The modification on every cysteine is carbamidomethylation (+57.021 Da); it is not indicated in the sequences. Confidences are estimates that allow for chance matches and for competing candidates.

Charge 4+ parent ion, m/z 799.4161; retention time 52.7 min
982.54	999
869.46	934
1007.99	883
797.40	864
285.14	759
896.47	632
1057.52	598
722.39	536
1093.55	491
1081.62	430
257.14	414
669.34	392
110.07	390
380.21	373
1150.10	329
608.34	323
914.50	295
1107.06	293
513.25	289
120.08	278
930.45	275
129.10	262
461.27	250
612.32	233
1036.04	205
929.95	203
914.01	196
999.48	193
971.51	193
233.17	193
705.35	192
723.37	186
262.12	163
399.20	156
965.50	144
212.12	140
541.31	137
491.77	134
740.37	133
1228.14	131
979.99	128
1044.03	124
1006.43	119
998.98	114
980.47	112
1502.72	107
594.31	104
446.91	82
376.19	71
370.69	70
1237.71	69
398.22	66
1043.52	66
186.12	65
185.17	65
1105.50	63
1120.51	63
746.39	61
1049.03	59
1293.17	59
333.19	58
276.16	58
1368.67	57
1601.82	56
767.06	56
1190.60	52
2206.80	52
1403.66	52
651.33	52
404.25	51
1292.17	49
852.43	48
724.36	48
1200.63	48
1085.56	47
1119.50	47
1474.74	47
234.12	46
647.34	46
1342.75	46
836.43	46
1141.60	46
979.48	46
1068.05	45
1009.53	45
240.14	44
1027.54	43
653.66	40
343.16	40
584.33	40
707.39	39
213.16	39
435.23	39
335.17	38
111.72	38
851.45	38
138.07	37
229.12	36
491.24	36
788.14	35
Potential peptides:
1. HFIDVGAGVIDEDYRGNVGVVLFNFGKEK (very high, 99%)
Precursor mass error: +4.9 ppm | Share of listed intensity explained: 84% | Bonds covered: 23 of 28 | Taxon: Homo sapiens | Order not fixed by the main ion series: H1-F2, Y14-N17, E28-K29
Assigned peaks:
imm(H)	110.07
imm(F)	120.08
y1-H2O	129.10
VI-CO internal	185.17
GK internal	186.12
VI internal	213.16
ID internal	229.12
FN-CO internal	234.12
a2	257.14
FN internal	262.12
y2	276.16
b2	285.14
FGK internal	333.19
b6++	335.17
DVGA internal	343.16
b7++	370.69
FID internal	376.19
b3-H2O	380.21
b3	398.22
b8++	399.20
y3	404.25
y7++	435.23
y4	461.27
YRGN internal	491.24
y8++	491.77
b4	513.25
y9++	541.31
b5-H2O	594.31
y5	608.34
b5	612.32
b6-H2O	651.33
b6	669.34
b20+++	705.35
y6	722.39
b7	740.37
y20+++	767.06
b8	797.40
y7-H2O	851.45
y7-NH3	852.43
y7	869.46
b9	896.47
y16++	914.01
b17++	929.95
b17++ isotope	930.45
y8-NH3	965.50
y17++	971.51
b18++	979.48
y8	982.54
b19-H2O++	998.98
b19-NH3++	999.48
b19++	1007.99
y18-NH3++	1027.54
y18++	1036.04
b20++	1057.52
y9	1081.62
y19++	1093.55
b21++	1107.06
y20-NH3++	1141.60
y20++	1150.10
y21-H2O++	1190.60
y22++	1228.14
y11	1237.71
y24++	1292.17

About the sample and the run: Species: Homo sapiens. The protease used was trypsin. Tandem mass spectra were obtained by HCD.